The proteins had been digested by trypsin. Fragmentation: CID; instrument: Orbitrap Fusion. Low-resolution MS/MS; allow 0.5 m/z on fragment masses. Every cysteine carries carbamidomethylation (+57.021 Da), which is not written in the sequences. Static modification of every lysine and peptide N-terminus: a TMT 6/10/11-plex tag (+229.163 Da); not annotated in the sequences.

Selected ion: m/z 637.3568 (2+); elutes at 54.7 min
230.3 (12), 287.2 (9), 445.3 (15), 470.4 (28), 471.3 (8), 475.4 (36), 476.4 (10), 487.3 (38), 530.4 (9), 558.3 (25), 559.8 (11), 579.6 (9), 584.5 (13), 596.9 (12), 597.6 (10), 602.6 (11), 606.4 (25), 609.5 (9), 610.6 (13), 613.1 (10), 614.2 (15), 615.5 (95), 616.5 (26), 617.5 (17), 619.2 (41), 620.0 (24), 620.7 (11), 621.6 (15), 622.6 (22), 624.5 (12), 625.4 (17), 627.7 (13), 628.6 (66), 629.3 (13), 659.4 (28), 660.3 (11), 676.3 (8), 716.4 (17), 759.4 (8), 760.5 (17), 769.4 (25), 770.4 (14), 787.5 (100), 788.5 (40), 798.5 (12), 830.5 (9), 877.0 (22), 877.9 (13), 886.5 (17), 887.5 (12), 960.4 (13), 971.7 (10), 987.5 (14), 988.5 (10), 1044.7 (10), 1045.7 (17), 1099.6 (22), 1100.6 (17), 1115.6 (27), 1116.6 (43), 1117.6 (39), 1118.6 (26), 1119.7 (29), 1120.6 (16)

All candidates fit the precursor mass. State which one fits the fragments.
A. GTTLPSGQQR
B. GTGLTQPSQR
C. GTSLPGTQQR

Choice B (GTGLTQPSQR).

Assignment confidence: confident
Fragment ions: 287.2 b1+, 445.3 b3+, 487.3 y4+, 530.4 a4+, 558.3 b4+, 615.5 y5+, 616.5 y5+ 13C, 628.6 precursor-H2O++, 659.4 b5+, 660.3 b5+ 13C, 716.4 y6+, 769.4 b6-H2O+, 770.4 b6-H2O+ 13C, 787.5 b6+, 788.5 b6+ 13C, 886.5 y8+, 887.5 y8+ 13C, 971.7 b8+, 987.5 y9+, 988.5 y9+ 13C, 1099.6 b9+, 1100.6 b9+ 13C